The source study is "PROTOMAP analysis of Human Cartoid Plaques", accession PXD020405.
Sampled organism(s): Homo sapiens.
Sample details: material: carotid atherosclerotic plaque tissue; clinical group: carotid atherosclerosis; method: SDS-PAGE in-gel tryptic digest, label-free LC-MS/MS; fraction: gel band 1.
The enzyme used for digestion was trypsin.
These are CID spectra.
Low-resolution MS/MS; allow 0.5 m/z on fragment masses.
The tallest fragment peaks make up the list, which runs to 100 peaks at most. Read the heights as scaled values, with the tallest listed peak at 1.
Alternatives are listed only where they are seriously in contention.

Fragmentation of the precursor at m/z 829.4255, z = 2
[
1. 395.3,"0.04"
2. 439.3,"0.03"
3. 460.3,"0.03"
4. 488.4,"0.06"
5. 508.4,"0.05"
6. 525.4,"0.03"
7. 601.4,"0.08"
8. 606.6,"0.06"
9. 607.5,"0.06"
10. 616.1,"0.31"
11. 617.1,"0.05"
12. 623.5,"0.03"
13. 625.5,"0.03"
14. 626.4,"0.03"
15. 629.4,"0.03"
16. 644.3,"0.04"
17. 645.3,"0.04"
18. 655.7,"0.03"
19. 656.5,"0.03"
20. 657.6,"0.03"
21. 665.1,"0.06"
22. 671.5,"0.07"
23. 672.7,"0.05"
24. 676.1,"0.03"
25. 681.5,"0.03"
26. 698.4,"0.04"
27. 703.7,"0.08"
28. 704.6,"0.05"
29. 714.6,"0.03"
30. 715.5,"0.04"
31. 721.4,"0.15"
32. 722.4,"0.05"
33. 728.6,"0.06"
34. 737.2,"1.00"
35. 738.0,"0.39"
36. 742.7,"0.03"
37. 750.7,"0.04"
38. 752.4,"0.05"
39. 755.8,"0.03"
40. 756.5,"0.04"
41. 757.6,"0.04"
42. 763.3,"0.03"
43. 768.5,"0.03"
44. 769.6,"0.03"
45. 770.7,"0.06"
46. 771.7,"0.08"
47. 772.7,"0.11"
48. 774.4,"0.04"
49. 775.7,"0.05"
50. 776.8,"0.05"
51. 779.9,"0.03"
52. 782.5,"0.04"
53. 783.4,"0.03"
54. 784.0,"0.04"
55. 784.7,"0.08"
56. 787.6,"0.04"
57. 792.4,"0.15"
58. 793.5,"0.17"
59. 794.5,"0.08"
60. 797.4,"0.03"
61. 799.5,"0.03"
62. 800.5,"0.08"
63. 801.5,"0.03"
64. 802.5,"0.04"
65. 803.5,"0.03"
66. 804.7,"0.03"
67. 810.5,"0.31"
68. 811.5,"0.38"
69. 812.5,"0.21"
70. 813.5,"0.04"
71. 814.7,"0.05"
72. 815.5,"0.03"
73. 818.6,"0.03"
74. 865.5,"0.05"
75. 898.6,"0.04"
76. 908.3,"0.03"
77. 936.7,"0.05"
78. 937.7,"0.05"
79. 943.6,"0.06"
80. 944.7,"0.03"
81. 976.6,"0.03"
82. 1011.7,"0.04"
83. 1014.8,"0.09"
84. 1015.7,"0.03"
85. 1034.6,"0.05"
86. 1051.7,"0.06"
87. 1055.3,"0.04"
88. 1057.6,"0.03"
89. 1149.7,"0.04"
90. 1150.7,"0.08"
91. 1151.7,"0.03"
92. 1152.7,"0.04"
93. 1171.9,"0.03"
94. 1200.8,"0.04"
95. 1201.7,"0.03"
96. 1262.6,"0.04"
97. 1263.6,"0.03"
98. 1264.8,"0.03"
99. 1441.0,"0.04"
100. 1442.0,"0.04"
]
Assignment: DTLQE(+57.02)ANDILNNLK
Posterior probability: 0.90
Modifications: carbamidomethylation on E5; Calculated monoisotopic mass: 1656.8319 Da; Precursor error: +2.8 ppm; Share of listed intensity explained: 17%; Measured neutral mass: 1656.836 Da; Stretches of unproven order: D1-T2, L3-Q4, N7-D8, N11-K14
Ion assignments:
811.5  b(7)-H2O
721.4  y(12)^2
1014.8  y(9)
601.4  y(5)
488.4  y(4)
943.6  y(8)
698.4  b(6)-NH3
715.5  b(6)
644.3  b(5)
1200.8  y(10)
1152.7  b(10)-H2O
714.6  y(6)
626.4  b(5)-H2O
1057.6  b(9)
1015.7  y(9) 13C
1201.7  y(10) 13C